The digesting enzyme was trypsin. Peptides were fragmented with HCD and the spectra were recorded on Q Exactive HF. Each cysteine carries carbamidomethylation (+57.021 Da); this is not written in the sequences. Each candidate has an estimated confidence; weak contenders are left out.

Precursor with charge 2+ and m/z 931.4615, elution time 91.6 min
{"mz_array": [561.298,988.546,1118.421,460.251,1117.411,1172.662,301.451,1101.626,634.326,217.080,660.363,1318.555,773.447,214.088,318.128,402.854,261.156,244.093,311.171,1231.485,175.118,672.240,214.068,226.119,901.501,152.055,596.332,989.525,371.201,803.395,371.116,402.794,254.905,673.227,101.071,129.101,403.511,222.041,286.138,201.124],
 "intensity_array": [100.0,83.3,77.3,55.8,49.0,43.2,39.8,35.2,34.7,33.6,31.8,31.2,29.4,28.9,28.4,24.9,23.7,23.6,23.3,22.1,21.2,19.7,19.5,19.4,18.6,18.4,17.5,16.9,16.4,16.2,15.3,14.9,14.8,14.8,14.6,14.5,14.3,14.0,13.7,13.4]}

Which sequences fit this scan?
SETENEALSQLVTAQNK (99%)

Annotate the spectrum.
imm. Q = 101.07, y1-H2O = 129.10, internal-LS = 201.12, b2 = 217.08, internal-EN = 244.09, y2 = 261.16, b3 = 318.13, y3-H2O = 371.20, y4 = 460.25, y5 = 561.30, y6 = 660.36, b6-H2O = 672.24, b6-NH3 = 673.23, y7 = 773.45, y8 = 901.50, y9 = 988.55, y10 = 1101.63, y11 = 1172.66

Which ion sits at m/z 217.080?
It is b2 at m/z 217.080: the first 2 residues (SE), charge 1+.